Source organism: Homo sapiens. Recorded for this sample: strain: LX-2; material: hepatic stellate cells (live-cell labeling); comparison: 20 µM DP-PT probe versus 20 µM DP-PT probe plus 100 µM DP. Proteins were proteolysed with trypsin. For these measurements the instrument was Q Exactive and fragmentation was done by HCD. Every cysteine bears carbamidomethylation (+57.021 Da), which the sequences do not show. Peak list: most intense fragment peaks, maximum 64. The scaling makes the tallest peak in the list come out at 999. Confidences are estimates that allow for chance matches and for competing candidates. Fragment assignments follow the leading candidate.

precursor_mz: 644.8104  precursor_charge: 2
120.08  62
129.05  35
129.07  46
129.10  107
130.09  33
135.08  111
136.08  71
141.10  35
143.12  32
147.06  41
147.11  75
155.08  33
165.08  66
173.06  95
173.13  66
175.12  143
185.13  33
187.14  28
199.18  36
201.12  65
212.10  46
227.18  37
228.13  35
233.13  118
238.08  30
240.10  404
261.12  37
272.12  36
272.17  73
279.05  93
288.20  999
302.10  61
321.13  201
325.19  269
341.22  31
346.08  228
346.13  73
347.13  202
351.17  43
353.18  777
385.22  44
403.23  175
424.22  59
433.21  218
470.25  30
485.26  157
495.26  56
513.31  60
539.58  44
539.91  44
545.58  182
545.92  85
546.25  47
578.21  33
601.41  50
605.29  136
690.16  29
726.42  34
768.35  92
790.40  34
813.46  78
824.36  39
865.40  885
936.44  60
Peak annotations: 175.12 is y1 +R, 288.20 is y2 +L, 403.23 is y3 +D, 605.29 is y5 +SD, 768.35 is y6 +Y, 865.40 is y7 +P, 433.21 is y7 2+, 936.44 is y8 +A, 240.10 is b2 +(-17.03)-QQ, 353.18 is b3 +L, 424.22 is b4 +A, 385.22 is y3-H2O, 212.10 is a2, 325.19 is a3, 185.13 is int. LA, 233.13 is int. PY-CO, 261.12 is int. PY, 578.21 is int. PYSDD, 136.08 is Y immonium
Possible identities:
* (-17.03)-QQLAPYSDDLR 99%
Modifications: cyclisation to pyroglutamate on the N-terminus
Molecular formula: C56H85N15O20
Precursor mass error: -2.5 ppm
Cleavages seen: 8 of 10
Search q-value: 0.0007
Protein match: Apolipoprotein A-I (APOA1, P15497)
Protein positions: 184-194
Protein's organism: Bos taurus